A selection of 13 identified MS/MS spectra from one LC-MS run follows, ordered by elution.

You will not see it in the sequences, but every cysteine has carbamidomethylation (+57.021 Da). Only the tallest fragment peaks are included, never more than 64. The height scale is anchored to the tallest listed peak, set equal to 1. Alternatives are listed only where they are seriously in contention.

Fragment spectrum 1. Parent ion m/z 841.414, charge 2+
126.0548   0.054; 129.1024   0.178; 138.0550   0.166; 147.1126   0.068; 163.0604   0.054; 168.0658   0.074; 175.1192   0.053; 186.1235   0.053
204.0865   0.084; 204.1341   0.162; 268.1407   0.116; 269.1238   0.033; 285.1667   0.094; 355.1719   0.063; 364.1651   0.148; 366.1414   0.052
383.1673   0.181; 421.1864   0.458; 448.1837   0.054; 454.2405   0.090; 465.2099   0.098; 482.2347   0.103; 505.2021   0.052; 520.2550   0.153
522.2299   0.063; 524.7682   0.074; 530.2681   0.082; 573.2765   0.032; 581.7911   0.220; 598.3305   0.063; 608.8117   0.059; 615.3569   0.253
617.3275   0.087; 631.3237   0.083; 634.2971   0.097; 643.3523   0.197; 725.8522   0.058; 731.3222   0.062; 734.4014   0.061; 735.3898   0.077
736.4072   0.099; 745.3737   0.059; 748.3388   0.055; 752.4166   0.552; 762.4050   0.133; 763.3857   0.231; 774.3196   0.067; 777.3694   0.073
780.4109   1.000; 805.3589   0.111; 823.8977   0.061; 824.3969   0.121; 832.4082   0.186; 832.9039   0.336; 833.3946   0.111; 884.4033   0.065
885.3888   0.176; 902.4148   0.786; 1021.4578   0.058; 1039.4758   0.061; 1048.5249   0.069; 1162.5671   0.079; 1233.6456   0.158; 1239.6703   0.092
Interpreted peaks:
ion	m/z
y1-18	129.1024
y1	147.1126
y2-18	186.1235
y2	204.1341
b2-17	268.1407
internal PGN	269.1238
b2	285.1667
y3	364.1651
internal PGNN	383.1673
y4	421.1864
internal PGNNV	482.2347
y5	520.2550
b10^2	524.7682
b5	530.2681
b11-17^2	573.2765
b11^2	581.7911
a6	615.3569
b12^2	631.3237
y6	634.2971
b6	643.3523
y7	748.3388
a7	752.4166
b7-18	762.4050
b7-17	763.3857
b7	780.4109
y8	805.3589
p-18^2	832.4082
p-17^2	832.9039
y9-17	885.3888
y9	902.4148
y10	1039.4758
b10	1048.5249
b11	1162.5671
Proposed peptides:
1. QRGTSIHPGNNVGCGK, probability 99%
Modified residues: only the fixed ones | Calculated mass: 1680.8114 Da | Matched intensity: 73% | Stretches of unproven order: Q1-R2, G3-S5

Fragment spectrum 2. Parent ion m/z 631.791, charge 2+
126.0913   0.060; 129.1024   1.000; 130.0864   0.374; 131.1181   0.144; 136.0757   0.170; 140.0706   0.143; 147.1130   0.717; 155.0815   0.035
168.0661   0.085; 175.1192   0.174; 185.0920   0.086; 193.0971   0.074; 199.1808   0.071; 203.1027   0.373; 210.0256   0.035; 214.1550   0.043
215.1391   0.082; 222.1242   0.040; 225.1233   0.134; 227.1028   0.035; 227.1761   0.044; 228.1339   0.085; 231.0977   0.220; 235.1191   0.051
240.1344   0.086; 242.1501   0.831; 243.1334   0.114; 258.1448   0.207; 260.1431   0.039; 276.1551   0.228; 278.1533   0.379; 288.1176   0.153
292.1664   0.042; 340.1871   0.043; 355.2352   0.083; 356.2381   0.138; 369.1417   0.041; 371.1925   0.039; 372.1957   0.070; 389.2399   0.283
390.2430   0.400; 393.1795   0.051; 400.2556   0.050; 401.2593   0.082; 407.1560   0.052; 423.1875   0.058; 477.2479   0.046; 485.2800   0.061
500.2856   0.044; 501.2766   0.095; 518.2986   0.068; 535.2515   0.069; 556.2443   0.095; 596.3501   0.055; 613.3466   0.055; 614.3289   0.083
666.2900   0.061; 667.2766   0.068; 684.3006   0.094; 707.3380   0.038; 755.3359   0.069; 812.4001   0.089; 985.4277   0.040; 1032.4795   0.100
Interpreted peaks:
ion	m/z
y1-18	129.1024
y1-17	130.0864
Y immonium	136.0757
y1	147.1130
a2	203.1027
b2	231.0977
y2-18	260.1431
y2	278.1533
b3	288.1176
y3	393.1795
internal QYD	407.1560
internal GYKQ	477.2479
internal KQYD	535.2515
y4	556.2443
y5-18	666.2900
y5-17	667.2766
y5	684.3006
b6	707.3380
y6	812.4001
b8	985.4277
y8	1032.4795
Proposed peptides:
1. TEGYKQYDMK, probability 99%
Modified residues: none | Calculated mass: 1261.5649 Da | Matched intensity: 47% | Stretches of unproven order: T1-E2

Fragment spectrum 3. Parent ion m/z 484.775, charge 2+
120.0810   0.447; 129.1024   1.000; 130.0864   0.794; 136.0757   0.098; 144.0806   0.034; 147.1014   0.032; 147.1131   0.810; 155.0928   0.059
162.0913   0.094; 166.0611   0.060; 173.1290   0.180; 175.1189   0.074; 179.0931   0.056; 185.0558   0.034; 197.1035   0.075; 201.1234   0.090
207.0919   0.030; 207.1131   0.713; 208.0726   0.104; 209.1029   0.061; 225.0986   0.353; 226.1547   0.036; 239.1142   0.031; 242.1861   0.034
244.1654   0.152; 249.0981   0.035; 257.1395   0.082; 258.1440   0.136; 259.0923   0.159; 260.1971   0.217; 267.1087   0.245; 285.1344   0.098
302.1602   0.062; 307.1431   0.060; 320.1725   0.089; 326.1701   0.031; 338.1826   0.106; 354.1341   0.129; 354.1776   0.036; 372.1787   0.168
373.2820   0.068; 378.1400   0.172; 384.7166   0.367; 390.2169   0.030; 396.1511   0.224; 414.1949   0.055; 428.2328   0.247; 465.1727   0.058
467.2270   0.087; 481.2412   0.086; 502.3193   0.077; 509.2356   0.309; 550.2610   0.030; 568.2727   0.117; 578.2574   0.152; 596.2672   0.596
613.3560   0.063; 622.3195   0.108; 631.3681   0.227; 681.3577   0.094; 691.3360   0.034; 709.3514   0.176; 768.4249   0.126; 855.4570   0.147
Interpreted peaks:
ion	m/z
y1-18	129.1024
y1-17	130.0864
y1	147.1131
a2	173.1290
internal SH-28	197.1035
b2	201.1234
internal SH	225.0986
internal HE-28	239.1142
y2-18	242.1861
internal HE-18	249.0981
internal EE	259.0923
y2	260.1971
internal HE	267.1087
b3-18	320.1725
b3	338.1826
internal EEL	372.1787
y3	373.2820
internal HEE-18	378.1400
y6^2	384.7166
internal HEE	396.1511
y7^2	428.2328
b4	467.2270
y4	502.3193
internal HEEL	509.2356
a5	568.2727
b5-18	578.2574
b5	596.2672
y5-18	613.3560
y5	631.3681
a6	681.3577
b6-18	691.3360
b6	709.3514
y6	768.4249
y7	855.4570
Proposed peptides:
1. ISHEELLK, probability 99%
Modified residues: none | Calculated mass: 967.5338 Da | Matched intensity: 71% | Stretches of unproven order: none

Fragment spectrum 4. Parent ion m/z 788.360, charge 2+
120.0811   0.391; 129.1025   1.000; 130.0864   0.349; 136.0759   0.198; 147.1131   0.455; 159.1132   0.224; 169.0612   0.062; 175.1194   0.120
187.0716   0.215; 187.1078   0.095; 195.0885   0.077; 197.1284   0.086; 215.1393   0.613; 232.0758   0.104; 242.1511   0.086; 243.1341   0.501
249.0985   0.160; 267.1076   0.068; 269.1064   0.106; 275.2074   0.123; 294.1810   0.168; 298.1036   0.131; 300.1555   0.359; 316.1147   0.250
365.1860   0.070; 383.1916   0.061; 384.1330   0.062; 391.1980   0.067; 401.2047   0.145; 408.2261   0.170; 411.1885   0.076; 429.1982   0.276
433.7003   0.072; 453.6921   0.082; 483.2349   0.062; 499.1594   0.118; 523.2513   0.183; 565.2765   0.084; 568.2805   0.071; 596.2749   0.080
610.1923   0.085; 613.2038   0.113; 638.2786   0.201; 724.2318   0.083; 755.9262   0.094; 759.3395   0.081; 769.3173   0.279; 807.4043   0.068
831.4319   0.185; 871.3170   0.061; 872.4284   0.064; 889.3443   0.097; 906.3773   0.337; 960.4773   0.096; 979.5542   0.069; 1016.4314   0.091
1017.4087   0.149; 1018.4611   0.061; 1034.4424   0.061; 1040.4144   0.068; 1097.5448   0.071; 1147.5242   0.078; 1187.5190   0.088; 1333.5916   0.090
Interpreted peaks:
ion	m/z
F immonium	120.0811
y1-18	129.1025
y1-17	130.0864
y1	147.1131
internal EG-18	169.0612
internal EG	187.0716
a2	215.1393
internal IQ	242.1511
b2	243.1341
internal HM	269.1064
y2	294.1810
internal EGE-18	298.1036
b3	300.1555
internal EGE	316.1147
internal HMD	384.1330
y3-17	391.1980
a4	401.2047
y3	408.2261
b4-18	411.1885
b4	429.1982
y7^2	453.6921
internal HMDD	499.1594
y4	523.2513
y5	638.2786
y6	769.3173
b7	807.4043
y7-17	889.3443
y7	906.3773
y8-18	1016.4314
y8-17	1017.4087
y8	1034.4424
y9	1147.5242
y11	1333.5916
Proposed peptides:
1. IEGEIQHMDDNFK, probability 99%
Modified residues: none | Calculated mass: 1574.7035 Da | Matched intensity: 71% | Stretches of unproven order: I1-E2

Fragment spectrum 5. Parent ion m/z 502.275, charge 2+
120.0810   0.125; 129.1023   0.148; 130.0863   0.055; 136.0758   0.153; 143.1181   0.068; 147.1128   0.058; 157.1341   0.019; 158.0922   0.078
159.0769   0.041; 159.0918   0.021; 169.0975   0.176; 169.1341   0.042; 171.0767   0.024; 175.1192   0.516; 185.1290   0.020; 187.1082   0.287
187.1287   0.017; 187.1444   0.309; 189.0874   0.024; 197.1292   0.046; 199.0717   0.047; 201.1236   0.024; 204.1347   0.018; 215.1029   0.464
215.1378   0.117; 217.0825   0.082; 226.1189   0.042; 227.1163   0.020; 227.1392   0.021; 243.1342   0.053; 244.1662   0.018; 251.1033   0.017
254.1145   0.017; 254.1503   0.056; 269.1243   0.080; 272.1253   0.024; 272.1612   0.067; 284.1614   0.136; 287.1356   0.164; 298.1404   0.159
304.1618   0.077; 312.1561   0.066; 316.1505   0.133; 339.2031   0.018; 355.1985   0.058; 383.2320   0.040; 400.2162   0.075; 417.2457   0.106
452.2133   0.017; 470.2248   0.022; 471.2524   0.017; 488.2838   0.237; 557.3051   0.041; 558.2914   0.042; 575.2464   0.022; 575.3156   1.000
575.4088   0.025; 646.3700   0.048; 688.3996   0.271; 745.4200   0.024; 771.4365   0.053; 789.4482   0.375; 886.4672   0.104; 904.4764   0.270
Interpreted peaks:
ion	m/z
internal AI-28	157.1341
y1-17	158.0922
internal SA	159.0769
y1	175.1192
internal AI	185.1290
a2	187.1082
internal TL-28	187.1444
internal DT-28	189.0874
internal TL-18	197.1292
internal DT-18	199.0717
internal LS	201.1236
b2	215.1029
internal TL	215.1378
internal DT	217.0825
internal IE	243.1342
internal LSA-18	254.1503
internal LSA	272.1612
y2-17	287.1356
b3-18	298.1404
y2	304.1618
b3	316.1505
y3-17	400.2162
y3	417.2457
y4-17	471.2524
y4	488.2838
y5-18	557.3051
y5-17	558.2914
y5	575.3156
y6	688.3996
y7-18	771.4365
y7	789.4482
y8-18	886.4672
y8	904.4764
Proposed peptides:
1. VDTLSAIER, probability 99%
Modified residues: none | Calculated mass: 1002.5346 Da | Matched intensity: 77% | Stretches of unproven order: none

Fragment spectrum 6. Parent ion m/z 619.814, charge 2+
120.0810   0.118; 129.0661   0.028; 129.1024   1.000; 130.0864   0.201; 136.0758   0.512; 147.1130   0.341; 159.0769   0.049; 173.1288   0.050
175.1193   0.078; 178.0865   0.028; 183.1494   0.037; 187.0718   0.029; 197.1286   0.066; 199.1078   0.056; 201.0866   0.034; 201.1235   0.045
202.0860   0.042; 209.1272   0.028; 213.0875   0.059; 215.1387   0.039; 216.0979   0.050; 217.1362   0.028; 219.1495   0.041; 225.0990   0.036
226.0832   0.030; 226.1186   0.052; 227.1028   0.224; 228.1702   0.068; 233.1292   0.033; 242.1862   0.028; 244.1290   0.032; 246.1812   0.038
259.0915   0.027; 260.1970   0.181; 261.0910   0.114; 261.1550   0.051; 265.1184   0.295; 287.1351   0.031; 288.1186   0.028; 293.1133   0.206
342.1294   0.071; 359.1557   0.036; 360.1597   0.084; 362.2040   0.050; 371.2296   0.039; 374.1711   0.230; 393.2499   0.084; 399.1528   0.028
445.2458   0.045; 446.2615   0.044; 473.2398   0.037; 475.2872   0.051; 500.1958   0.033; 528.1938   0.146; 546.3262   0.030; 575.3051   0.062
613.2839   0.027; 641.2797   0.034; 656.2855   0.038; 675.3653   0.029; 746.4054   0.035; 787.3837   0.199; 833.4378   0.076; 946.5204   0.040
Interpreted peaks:
ion	m/z
y1-18	129.1024
y1-17	130.0864
Y immonium	136.0758
y1	147.1130
y2-18	242.1862
y2	260.1970
a2	265.1184
internal ASQ	287.1351
internal SAE	288.1186
b2	293.1133
internal SAEA	359.1557
y3-17	371.2296
y4	475.2872
y5	546.3262
y6	675.3653
y7	746.4054
y8	833.4378
y9	946.5204
Proposed peptides:
1. YEISAEASQLK, probability 90%
Modified residues: none | Calculated mass: 1237.6190 Da | Matched intensity: 53% | Stretches of unproven order: Y1-E2, S8-Q9

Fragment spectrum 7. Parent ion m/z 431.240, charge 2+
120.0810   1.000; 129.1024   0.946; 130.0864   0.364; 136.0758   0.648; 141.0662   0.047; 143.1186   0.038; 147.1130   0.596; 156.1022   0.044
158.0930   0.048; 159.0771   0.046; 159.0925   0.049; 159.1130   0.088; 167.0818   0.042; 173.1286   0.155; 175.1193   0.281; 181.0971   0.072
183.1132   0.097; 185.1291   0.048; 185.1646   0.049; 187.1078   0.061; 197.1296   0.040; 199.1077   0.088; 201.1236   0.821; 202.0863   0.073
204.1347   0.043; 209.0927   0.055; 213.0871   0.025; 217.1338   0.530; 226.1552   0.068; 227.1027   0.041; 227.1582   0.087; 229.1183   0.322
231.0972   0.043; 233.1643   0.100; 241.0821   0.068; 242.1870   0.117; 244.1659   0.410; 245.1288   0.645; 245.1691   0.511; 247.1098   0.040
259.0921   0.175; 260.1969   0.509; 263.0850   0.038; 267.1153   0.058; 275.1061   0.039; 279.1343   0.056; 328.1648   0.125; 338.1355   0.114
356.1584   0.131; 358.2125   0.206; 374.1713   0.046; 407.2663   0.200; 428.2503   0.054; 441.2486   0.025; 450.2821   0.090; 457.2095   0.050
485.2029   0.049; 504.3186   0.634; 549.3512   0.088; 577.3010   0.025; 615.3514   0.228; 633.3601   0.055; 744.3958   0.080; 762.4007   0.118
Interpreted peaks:
ion	m/z
F immonium	120.0810
y1-18	129.1024
y1-17	130.0864
y1	147.1130
internal EP-28	199.1077
a2	201.1236
internal EP-18	209.0927
internal PF-28	217.1338
internal EP	227.1027
b2	229.1183
internal EE-28	231.0972
internal EE-18	241.0821
y2-18	242.1870
internal PF	245.1288
internal EE	259.0921
y2	260.1969
internal EPF-18	356.1584
internal PFL	358.2125
internal EPF	374.1713
y3	407.2663
y4	504.3186
y5-18	615.3514
y5	633.3601
y6-18	744.3958
y6	762.4007
Proposed peptides:
1. VEEPFLK, probability 99%
Modified residues: none | Calculated mass: 860.4644 Da | Matched intensity: 67% | Stretches of unproven order: none

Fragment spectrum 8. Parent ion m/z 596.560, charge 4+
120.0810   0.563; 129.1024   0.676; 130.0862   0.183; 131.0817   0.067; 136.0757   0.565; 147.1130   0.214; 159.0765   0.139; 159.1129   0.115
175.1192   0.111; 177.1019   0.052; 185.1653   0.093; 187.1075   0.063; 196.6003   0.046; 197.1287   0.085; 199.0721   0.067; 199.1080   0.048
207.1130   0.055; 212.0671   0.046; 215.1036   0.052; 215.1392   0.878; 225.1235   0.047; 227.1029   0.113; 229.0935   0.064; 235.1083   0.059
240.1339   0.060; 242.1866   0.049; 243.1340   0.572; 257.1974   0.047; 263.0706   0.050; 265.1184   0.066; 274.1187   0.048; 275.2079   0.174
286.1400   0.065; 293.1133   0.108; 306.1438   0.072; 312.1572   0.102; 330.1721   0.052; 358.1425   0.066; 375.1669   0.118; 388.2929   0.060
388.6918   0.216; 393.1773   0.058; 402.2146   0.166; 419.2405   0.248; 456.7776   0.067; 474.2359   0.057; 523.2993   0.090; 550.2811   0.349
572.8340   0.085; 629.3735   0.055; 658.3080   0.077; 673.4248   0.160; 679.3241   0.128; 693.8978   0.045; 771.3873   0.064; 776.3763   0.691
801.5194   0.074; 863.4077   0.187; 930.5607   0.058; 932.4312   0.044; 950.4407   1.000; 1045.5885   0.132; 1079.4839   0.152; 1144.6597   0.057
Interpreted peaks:
ion	m/z
F immonium	120.0810
y1-18	129.1024
y1-17	130.0862
a2	131.0817
Y immonium	136.0757
y1	147.1130
b2	159.0765
y2-18	257.1974
y2	275.2079
internal GEV	286.1400
b3	306.1438
b4-18	375.1669
y3	388.2929
b4	393.1773
y8-18^2	456.7776
b5-18	474.2359
y9^2	523.2993
y10^2	572.8340
y11^2	629.3735
y6	673.4248
y12^2	693.8978
y7	801.5194
y8	930.5607
y9	1045.5885
y10	1144.6597
Proposed peptides:
1. TGFSVNNNYELVDEKGEVIKK, probability 99%
Modified residues: none | Calculated mass: 2382.2067 Da | Matched intensity: 37% | Stretches of unproven order: T1-G2, V5-Y9, G16-V18

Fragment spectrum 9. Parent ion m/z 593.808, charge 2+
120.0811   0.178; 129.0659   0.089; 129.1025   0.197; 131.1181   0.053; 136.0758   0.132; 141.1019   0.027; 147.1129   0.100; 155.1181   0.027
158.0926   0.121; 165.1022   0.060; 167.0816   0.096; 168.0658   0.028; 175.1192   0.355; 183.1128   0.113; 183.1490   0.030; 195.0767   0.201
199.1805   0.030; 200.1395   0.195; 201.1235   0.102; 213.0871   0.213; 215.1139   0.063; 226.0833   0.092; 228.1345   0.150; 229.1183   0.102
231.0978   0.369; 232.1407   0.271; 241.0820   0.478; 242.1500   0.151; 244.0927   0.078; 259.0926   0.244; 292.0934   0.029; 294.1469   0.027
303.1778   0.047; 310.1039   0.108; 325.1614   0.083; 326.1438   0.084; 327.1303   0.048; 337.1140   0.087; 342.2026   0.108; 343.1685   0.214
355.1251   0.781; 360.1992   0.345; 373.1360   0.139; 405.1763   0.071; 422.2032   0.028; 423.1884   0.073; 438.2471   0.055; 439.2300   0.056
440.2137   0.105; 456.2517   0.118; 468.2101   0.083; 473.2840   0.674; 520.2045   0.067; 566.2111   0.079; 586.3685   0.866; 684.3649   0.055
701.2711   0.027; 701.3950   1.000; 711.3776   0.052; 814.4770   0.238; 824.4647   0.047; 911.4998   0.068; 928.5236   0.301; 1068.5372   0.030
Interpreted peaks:
ion	m/z
y1-17	158.0926
y1	175.1192
internal NL-28	200.1395
internal LD-28	201.1235
y2-17	215.1139
internal EN-18	226.0833
internal NL	228.1345
internal LD	229.1183
a2	231.0978
y2	232.1407
b2-18	241.0820
internal LQ	242.1500
internal EN	244.0927
b2	259.0926
internal LDI	342.2026
b3-18	355.1251
y3	360.1992
b3	373.1360
b4-18	468.2101
y4	473.2840
y5	586.3685
y6-17	684.3649
y6	701.3950
y7	814.4770
y8-17	911.4998
y8	928.5236
Proposed peptides:
1. EENLDILQGR, probability 99%
Modified residues: none | Calculated mass: 1185.5990 Da | Matched intensity: 70% | Stretches of unproven order: none

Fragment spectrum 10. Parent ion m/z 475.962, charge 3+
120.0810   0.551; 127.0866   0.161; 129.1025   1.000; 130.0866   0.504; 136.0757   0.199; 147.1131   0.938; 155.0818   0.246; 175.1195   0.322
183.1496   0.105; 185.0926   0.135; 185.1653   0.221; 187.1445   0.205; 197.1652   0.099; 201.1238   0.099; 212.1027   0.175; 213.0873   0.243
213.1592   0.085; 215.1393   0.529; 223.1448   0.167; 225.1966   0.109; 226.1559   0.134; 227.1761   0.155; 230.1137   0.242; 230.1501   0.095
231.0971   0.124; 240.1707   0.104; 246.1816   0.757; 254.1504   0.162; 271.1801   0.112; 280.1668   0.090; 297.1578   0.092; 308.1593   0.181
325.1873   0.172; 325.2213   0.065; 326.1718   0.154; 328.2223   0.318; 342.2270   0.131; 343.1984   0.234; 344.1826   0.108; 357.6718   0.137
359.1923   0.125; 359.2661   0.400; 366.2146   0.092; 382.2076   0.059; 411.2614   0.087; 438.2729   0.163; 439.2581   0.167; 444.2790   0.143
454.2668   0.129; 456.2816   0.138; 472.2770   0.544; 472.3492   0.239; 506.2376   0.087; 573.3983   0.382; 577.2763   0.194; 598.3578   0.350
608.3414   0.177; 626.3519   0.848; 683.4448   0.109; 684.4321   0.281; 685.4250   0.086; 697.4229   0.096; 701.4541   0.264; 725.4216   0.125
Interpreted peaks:
ion	m/z
internal PG-28	127.0866
y1-18	129.1025
y1-17	130.0866
y1	147.1131
internal PG	155.0818
internal LV-28	185.1653
internal TL-28	187.1445
internal QT-18	212.1027
internal TE-18	213.0873
internal LV	213.1592
internal TL	215.1393
internal LL	227.1761
internal QT	230.1137
b2	230.1501
internal TE	231.0971
y2	246.1816
internal PGV	254.1504
internal QTL-18	325.1873
internal TEL-18	326.1718
internal TLL	328.2223
y6-18^2	342.2270
internal QTL	343.1984
internal TEL	344.1826
b3	359.1923
y3	359.2661
internal PGVQ	382.2076
a4	444.2790
b4-18	454.2668
internal QTLL	456.2816
b4	472.2770
y4	472.3492
y5	573.3983
a6	598.3578
b6-18	608.3414
b6	626.3519
y6-18	683.4448
y6-17	684.4321
a7	697.4229
y6	701.4541
b7	725.4216
Proposed peptides:
1. KTELPGVQTLLVK, probability 99%
Modified residues: none | Calculated mass: 1424.8603 Da | Matched intensity: 76% | Stretches of unproven order: K1-T2, P5-G6

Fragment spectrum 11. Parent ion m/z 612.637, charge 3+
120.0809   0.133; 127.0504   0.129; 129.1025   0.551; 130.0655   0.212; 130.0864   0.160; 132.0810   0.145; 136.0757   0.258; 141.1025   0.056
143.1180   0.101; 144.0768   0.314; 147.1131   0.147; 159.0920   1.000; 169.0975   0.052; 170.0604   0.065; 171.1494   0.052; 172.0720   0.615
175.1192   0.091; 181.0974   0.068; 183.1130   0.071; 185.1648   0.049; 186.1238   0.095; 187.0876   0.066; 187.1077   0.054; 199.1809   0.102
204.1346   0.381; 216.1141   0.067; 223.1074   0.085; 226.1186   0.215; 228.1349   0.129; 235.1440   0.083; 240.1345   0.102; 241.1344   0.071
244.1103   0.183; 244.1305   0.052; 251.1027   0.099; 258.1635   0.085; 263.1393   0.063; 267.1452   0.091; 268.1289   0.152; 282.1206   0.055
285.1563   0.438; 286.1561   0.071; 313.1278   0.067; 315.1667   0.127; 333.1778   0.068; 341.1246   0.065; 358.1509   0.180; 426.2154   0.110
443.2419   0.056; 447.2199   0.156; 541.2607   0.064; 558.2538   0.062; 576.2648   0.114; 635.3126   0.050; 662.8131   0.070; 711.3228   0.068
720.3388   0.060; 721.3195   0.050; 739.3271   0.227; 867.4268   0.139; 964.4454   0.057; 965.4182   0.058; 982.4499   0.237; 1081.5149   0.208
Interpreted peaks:
ion	m/z
y1-18	129.1025
y1-17	130.0864
Y immonium	136.0757
a2	144.0768
y1	147.1131
W immonium	159.0920
b2	172.0720
y2-18	186.1238
y2-17	187.1077
y2	204.1346
internal GW-28	216.1141
internal LN	228.1349
internal GW	244.1103
internal DK	244.1305
b3-18	267.1452
b3-17	268.1289
b3	285.1563
internal WV	286.1561
y3-18	315.1667
y3	333.1778
internal NGW	358.1509
y4	447.2199
y9^2	541.2607
y5-18	558.2538
y5	576.2648
y11^2	662.8131
y12-17^2	711.3228
y6-18	721.3195
y6	739.3271
y7	867.4268
y8-18	964.4454
y8-17	965.4182
y8	982.4499
y9	1081.5149
Proposed peptides:
1. NGLLNGWVDKYENEGK, probability 99%
Modified residues: none | Calculated mass: 1834.8850 Da | Matched intensity: 71% | Stretches of unproven order: N1-G2, L4-N5, G6-W7

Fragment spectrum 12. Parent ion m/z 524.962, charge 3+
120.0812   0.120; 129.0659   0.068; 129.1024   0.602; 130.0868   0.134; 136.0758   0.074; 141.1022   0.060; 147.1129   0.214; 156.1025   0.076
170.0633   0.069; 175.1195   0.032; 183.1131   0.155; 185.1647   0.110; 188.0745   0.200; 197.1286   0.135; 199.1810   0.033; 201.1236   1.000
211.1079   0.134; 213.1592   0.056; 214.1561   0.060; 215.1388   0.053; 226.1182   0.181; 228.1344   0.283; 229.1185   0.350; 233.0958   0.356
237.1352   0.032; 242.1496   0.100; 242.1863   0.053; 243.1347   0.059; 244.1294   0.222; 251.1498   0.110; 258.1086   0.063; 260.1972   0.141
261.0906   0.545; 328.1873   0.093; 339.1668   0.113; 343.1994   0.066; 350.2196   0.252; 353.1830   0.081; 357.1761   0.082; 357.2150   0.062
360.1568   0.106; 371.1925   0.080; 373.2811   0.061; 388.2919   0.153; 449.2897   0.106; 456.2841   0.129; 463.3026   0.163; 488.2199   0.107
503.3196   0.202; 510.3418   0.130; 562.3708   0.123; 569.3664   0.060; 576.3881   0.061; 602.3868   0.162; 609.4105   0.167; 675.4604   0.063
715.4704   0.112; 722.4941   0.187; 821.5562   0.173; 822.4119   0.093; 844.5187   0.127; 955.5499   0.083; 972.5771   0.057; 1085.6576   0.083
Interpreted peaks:
ion	m/z
y1-18	129.1024
y1-17	130.0868
y1	147.1129
a2	233.0958
y2-18	242.1863
y2	260.1972
b2	261.0906
internal EVQ-18	339.1668
internal VDK	343.1994
internal LQE-18	353.1830
internal EVQ	357.1761
internal DKI	357.2150
b3	360.1568
internal LQE	371.1925
y3	388.2919
internal LVDK	456.2841
b4	488.2199
y4	503.3196
y5	602.3868
y6	715.4704
y7	844.5187
y8-17	955.5499
y8	972.5771
y9	1085.6576
Proposed peptides:
1. MEVQLQELVDKIK, probability 99%
Modified residues: none | Calculated mass: 1571.8593 Da | Matched intensity: 41% | Stretches of unproven order: M1-E2
Likely interfering peptide: DIVLVHLLK/2 at m/z 525.34, with b2 229.1185, b3 328.1873, y3 373.2811, y4 510.3418, y5 609.4105, y6 722.4941, y7 821.5562

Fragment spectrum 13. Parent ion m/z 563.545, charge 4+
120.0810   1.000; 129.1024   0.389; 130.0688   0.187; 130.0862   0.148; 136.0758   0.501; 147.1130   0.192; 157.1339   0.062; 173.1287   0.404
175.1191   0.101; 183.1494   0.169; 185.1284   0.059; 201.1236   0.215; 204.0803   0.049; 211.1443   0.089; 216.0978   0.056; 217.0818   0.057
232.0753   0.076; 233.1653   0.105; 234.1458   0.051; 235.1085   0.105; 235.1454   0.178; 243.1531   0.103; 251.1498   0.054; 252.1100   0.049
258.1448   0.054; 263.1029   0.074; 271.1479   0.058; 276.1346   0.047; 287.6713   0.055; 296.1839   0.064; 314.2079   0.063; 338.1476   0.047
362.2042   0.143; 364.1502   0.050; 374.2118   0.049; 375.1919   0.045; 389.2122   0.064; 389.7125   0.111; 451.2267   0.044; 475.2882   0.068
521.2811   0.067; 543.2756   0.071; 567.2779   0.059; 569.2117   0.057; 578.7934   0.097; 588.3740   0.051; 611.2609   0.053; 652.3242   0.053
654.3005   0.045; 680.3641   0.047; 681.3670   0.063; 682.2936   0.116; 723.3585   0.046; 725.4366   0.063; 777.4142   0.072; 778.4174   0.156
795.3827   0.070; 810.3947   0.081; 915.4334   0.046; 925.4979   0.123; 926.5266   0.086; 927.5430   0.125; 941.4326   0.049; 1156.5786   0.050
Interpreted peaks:
ion	m/z
F immonium	120.0810
b2^2	129.1024
y1-17	130.0862
y1	147.1130
y2-17	258.1448
internal LIS	314.2079
internal AEH	338.1476
y3	362.2042
internal FTD	364.1502
y4	475.2882
y9^2	543.2756
y10^2	578.7934
y5	588.3740
y6	725.4366
y10	1156.5786
Proposed peptides:
1. KKNTFTDFIACAEHLISQK, probability 99%
Modified residues: only the fixed ones | Calculated mass: 2250.1467 Da | Matched intensity: 35% | Stretches of unproven order: N3-I9, C11-E13, S17-Q18

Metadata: Sample organism: Treponema denticola ATCC 35405. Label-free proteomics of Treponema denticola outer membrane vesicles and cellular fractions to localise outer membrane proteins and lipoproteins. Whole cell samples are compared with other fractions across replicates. Conditions of this sample: strain: ATCC 35405. Peptides were generated by digestion with trypsin. Spectra were acquired by HCD fragmentation; the instrument was Q Exactive.